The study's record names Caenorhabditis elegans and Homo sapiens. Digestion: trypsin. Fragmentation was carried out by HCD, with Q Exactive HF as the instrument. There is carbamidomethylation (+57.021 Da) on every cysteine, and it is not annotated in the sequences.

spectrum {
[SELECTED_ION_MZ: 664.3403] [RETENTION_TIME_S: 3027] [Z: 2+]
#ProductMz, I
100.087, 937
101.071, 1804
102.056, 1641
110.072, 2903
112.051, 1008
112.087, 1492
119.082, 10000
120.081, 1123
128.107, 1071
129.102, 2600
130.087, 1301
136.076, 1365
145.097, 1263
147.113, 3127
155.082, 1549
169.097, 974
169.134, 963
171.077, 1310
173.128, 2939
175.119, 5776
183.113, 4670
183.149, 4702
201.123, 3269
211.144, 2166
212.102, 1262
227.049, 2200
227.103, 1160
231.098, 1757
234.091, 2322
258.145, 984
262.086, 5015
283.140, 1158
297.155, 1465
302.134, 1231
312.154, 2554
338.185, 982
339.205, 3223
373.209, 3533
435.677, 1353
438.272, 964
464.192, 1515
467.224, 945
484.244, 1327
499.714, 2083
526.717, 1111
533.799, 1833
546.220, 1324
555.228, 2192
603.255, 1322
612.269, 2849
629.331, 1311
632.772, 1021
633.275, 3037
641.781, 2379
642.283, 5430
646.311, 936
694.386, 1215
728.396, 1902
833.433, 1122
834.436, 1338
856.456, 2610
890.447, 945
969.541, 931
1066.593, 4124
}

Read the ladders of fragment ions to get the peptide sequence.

The precursor at m/z 664.3403, charge 2+, has a neutral mass of 1326.666 Da.

We read the y series from the C-terminus, starting from water plus a proton (19.018):
y1 147.113: +128.095 = K
y3 373.209: +226.096 = a gap that could be E + P
y5 629.331: +256.122 = perhaps Q + Q
y6 728.396: +99.065 = V
y7 856.456: +128.060 = Q
y8 969.541: +113.085 = L/I
y9 1066.593: +97.052 = P
From the final y ion to the whole peptide (MH+): 261.08 = a gap that could be C(+57.02) + T, or M(+15.99) + N

Reading, N- to C-terminus: (261.08 Da)PLQV(256.122 Da)(226.096 Da)K (unresolved stretches are given as masses). Each L may be isoleucine.

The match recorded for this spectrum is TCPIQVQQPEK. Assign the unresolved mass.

- TC(+57.02): calculated 261.078, observed 261.08
- QQ: calculated 256.117, observed 256.122
- PE: calculated 226.095, observed 226.096
Calculated mass 1326.660 Da; observed 1326.666 Da.

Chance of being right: 0.99
Peak annotations:
* 101.071 = immonium Q
* 102.056 = immonium E
* 129.102 = y1-H2O
* 130.087 = y1-NH3
* 147.113 = y1
* 234.091 = a2
* 258.145 = y2-H2O
* 262.086 = b2
* 339.205 = internal PIQ
* 373.209 = y3
* 438.272 = internal PIQV
* 484.244 = y4-NH3
* 533.799 = y9^2
* 629.331 = y5
* 694.386 = internal PIQVQQ
* 728.396 = y6
* 856.456 = y7
* 969.541 = y8
* 1066.593 = y9